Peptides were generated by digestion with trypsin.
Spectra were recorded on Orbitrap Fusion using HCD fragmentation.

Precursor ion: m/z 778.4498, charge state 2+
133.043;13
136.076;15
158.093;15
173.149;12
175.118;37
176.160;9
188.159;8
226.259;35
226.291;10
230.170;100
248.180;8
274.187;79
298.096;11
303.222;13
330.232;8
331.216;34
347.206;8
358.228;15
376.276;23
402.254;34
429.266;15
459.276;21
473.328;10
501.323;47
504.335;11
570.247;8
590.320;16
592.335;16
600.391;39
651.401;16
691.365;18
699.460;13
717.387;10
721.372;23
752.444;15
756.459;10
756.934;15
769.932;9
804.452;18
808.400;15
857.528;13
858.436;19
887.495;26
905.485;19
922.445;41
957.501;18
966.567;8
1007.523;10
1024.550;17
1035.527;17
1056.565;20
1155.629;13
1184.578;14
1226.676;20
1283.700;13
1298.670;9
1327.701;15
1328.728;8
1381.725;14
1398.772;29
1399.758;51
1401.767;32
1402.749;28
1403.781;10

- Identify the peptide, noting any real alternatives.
  [TMT6plex]-TQMTLTFQK[TMT6plex]
Certainty: confident, 99%
Other contenders: nothing close

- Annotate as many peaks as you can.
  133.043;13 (n/a)
136.076;15 (n/a)
158.093;15 (n/a)
173.149;12 (n/a)
175.118;37 (n/a)
176.160;9 (n/a)
188.159;8 (n/a)
226.259;35 (n/a)
226.291;10 (n/a)
230.170;100 (cleaved tag)
248.180;8 (n/a)
274.187;79 (n/a)
298.096;11 (n/a)
303.222;13 (a1)
330.232;8 (n/a)
331.216;34 (b1)
347.206;8 (n/a)
358.228;15 (n/a)
376.276;23 (y1)
402.254;34 (n/a)
429.266;15 (n/a)
459.276;21 (b2)
473.328;10 (n/a)
501.323;47 (n/a)
504.335;11 (y2)
570.247;8 (n/a)
590.320;16 (b3)
592.335;16 (n/a)
600.391;39 (n/a)
651.401;16 (y3)
691.365;18 (b4)
699.460;13 (n/a)
717.387;10 (n/a)
721.372;23 (n/a)
752.444;15 (y4)
756.459;10 (n/a)
756.934;15 (n/a)
769.932;9 (parent-NH3(2+))
804.452;18 (b5)
808.400;15 (n/a)
857.528;13 (n/a)
858.436;19 (n/a)
887.495;26 (b6-H2O)
905.485;19 (b6)
922.445;41 (n/a)
957.501;18 (n/a)
966.567;8 (y6)
1007.523;10 (n/a)
1024.550;17 (n/a)
1035.527;17 (b7-NH3)
1056.565;20 (n/a)
1155.629;13 (n/a)
1184.578;14 (n/a)
1226.676;20 (n/a)
1283.700;13 (n/a)
1298.670;9 (n/a)
1327.701;15 (n/a)
1328.728;8 (n/a)
1381.725;14 (n/a)
1398.772;29 (n/a)
1399.758;51 (n/a)
1401.767;32 (n/a)
1402.749;28 (n/a)
1403.781;10 (n/a)

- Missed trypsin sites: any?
  None present.

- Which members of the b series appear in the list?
  b1, b2, b3, b4, b5 and b6.

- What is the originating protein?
  Dimethyladenosine transferase 1, mitochondrial (TFB1M, Q8WVM0), residues 170 to 178.

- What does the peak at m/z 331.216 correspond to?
  That's b1 at m/z 331.216, in other words the first residue (T), charge 1+.